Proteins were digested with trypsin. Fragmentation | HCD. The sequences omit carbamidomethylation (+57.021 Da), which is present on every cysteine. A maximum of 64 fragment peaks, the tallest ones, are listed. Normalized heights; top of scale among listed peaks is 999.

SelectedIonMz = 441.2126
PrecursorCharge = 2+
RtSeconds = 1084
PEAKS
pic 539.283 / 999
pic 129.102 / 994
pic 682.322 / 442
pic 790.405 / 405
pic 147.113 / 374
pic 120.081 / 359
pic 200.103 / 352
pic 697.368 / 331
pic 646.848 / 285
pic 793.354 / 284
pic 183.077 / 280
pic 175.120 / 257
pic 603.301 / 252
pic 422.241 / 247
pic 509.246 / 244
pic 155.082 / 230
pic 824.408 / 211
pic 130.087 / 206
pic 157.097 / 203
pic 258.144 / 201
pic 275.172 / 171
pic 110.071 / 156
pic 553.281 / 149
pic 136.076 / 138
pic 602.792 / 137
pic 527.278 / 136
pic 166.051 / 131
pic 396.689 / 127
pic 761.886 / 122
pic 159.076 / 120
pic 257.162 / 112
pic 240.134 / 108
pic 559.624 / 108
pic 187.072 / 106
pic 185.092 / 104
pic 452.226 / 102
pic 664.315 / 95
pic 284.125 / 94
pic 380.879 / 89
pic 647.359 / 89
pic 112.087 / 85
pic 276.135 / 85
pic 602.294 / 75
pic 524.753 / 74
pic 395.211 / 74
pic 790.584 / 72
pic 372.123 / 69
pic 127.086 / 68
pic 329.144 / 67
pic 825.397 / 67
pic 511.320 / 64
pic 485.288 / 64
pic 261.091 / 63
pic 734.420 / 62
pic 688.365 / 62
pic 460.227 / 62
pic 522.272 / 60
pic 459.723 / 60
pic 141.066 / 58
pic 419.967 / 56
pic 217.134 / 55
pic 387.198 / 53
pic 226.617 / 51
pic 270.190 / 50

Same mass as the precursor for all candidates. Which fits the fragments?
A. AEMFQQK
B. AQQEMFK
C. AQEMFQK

Answer: C
Looking at matched b and y ions, we get 2 for A, 3 for B and 7 for C.

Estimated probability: 0.99
Fragment assignments: 129.102 -> y1-H2O | 682.322 -> y5 | 147.113 -> y1 | 120.081 -> imm. F | 200.103 -> b2 | 793.354 -> y6-NH3 | 183.077 -> b2-NH3 | 422.241 -> y3 | 130.087 -> y1-NH3 | 258.144 -> y2-NH3 | 275.172 -> y2 | 553.281 -> y4 | 396.689 -> y6-H2O 2+ | 257.162 -> y2-H2O | 664.315 -> y5-H2O | 329.144 -> b3